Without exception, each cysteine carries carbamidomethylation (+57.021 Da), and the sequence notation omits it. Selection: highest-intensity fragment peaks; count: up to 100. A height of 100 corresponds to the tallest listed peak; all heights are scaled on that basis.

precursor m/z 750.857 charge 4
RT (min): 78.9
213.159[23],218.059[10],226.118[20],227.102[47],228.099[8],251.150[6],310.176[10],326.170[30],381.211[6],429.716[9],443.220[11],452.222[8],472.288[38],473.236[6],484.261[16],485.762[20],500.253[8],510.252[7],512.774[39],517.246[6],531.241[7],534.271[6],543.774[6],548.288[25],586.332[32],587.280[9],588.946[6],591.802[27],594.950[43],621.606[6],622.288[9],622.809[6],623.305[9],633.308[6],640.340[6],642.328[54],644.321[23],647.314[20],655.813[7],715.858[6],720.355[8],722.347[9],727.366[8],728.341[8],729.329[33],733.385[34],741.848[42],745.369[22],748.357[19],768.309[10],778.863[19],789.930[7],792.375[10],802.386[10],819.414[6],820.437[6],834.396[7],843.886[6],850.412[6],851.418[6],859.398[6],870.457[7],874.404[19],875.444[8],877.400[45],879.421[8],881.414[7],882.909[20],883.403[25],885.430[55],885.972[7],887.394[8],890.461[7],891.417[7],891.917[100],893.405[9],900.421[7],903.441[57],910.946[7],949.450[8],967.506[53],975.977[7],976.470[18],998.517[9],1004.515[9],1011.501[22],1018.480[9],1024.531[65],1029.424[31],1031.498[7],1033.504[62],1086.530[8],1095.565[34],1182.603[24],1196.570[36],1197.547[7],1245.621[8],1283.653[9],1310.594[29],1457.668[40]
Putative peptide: ATDKDITGTLSN[Deamidated]PEVFNYGVETHEAYK (high, 85%); ATDKDITGTLSNPEVFNYGVETHEAYK with an M+1 precursor (very low, 10%)
The 1 Da shift has two readings: isotope or deamidation.
PTMs: deamidation on N12
Calculated mass: 2999.4036 Da
Intensity explained: 49%
Protein: Ribosyldihydronicotinamide dehydrogenase [quinone] (NQO2, P16083)
Residues: 51-77
Measured neutral mass: 2999.399 Da
Residues whose order the peaks leave open: A1-D5, L10-N12, P13-E14, Y26-K27
What each peak is, assuming the first: 310.176: y2 | 381.211: y3 | 510.252: y4 | 647.314: y5 | 748.357: y6 | 877.400: y7 | 976.470: y8 | 1033.504: y9 | 517.246: y9^2+ | 1196.570: y10 | 1310.594: y11 | 655.813: y11^2+ | 1457.668: y12 | 729.329: y12^2+ | 778.863: y13^2+ | 891.917: y15^2+ | 594.950: y15^3+ | 531.241: b5 | 644.321: b6 | 745.369: b7 | 802.386: b8 | 903.441: b9 | 452.222: b9^2+ | 859.398: y7-18 | 834.396: y14-18^2+ | 882.909: y15-18^2+ | 883.403: y15-17^2+ | 727.366: b7-18 | 728.341: b7-17 | 885.430: b9-18 | 443.220: b9-18^2+ | 998.517: b10-18 | 500.253: b10-17^2+ | 1086.530: b11-17 | 543.774: b11-17^2+ | 875.444: a9 | 227.102: internal PE | 326.170: internal PEV | 473.236: internal PEVF | 587.280: internal PEVFN

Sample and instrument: The sample analysed here came from Homo sapiens. The sample: material: colon mucosal biopsy (sigmoid colon); clinical group: healthy; treatment: RNAlater; time: 0 min before stabilization; method: label-free nanoLC-MS/MS, Q Exactive Plus, positive HCD. Peptides were generated by digestion with trypsin. Acquired with HCD fragmentation.